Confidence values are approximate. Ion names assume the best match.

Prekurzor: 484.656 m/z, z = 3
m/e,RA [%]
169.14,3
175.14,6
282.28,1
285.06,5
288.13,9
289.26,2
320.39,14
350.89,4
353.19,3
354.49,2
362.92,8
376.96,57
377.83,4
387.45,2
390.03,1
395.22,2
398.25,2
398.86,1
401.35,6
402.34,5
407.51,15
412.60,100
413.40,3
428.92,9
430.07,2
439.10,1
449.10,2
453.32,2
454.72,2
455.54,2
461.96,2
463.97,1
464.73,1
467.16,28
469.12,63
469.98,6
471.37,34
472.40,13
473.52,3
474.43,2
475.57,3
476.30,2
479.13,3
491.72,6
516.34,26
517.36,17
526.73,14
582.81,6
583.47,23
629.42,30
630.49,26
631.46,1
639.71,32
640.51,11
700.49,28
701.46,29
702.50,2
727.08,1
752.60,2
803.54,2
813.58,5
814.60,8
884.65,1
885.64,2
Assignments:
ion	m/z
b6++	412.60
b7++	469.12
b5++	376.96
b2+	471.37
b10++	639.71
y5+	629.42
y6+	700.49
y4+	516.34
y7++	407.51
b8++	526.73
b4++	320.39
b2+ M+1	472.40
y2+	288.13
y1+	175.14
y3+	401.35
b9++	582.81
y7+	813.58
y6++	350.89
b2-H2O+	453.32
Interpretation: K[+229.1629]LPAIALDLLR
Confidence: 85%
Other possibilities: [+229.1629]-KLPAIALDLLR (10%)
The fragments leave the site open.
Chemical formula: C65[13C]4H123N16[15N]O16
Calculated mass: 1450.9438 Da
Intensity explained: 66%
Cleavages seen: 8 of 10
Protein match: Myb-binding protein 1A (MYBBP1A, Q9BQG0)
Protein's organism: Homo sapiens
Precursor neutral mass: 1450.946 Da
Residues the ladder does not order: K1-L2, P3-A4

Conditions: The sample analysed here came from Homo sapiens. The digesting enzyme was trypsin. MS instrument: Orbitrap Fusion Lumos | fragmentation: CID. MS2 resolution: low (0.5 m/z tolerance).